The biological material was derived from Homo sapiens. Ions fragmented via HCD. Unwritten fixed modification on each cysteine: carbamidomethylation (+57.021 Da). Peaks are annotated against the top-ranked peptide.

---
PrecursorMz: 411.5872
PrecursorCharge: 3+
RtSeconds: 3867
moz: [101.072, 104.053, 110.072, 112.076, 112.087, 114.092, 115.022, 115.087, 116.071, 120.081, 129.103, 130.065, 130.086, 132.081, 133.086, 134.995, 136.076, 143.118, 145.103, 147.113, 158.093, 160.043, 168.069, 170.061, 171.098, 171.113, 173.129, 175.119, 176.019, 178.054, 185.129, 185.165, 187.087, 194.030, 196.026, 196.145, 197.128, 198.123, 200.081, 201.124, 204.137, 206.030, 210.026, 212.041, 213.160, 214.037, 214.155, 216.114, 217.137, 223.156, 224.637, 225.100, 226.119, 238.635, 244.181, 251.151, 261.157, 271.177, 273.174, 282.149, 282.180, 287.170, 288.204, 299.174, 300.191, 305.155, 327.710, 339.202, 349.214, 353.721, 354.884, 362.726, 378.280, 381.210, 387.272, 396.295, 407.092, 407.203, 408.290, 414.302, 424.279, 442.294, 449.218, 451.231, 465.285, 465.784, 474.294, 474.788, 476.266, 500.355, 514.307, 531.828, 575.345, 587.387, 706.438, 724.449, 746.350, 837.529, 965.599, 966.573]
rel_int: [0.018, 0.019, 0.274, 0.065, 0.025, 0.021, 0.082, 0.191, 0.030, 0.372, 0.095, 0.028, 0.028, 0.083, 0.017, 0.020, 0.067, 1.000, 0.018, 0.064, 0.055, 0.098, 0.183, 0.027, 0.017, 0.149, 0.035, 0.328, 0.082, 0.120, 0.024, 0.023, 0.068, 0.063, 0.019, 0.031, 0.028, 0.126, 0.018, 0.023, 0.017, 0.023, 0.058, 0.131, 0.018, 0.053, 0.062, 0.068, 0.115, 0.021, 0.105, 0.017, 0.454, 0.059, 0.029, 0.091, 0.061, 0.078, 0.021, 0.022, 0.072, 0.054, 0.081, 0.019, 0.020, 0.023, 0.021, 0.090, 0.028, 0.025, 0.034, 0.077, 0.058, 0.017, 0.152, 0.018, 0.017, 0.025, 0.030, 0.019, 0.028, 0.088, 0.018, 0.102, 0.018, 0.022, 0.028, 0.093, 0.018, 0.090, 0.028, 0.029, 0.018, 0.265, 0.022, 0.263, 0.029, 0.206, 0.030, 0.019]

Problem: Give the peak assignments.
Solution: 175.119 (y1); 288.204 (y2); 387.272 (y3); 500.355 (y4); 587.387 (y5); 724.449 (y6); 362.726 (y6++); 837.529 (y7); 965.599 (y8); 531.828 (y9++); 354.884 (y9+++); 171.113 (b2); 158.093 (y1-NH3); 271.177 (y2-NH3); 706.438 (y6-H2O); 353.721 (y6-H2O++); 474.294 (y8-H2O++); 474.788 (y8-NH3++); 143.118 (a2); 173.129 (internal-SL-CO); 185.165 (internal-LV-CO); 198.123 (internal-PQ-CO); 201.124 (internal-SL); 213.160 (internal-LV); 223.156 (internal-LH-CO); 225.100 (internal-HS); 226.119 (internal-PQ); 251.151 (internal-LH); 282.180 (internal-SLV-H2O); 300.191 (internal-SLV); 339.202 (internal-LPQ); 476.266 (internal-PQLH); 101.072 (imm Q); 110.072 (imm H); 112.087 (imm R-NH3)

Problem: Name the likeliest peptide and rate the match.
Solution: {"GLPQLHSLVLR": "99%"}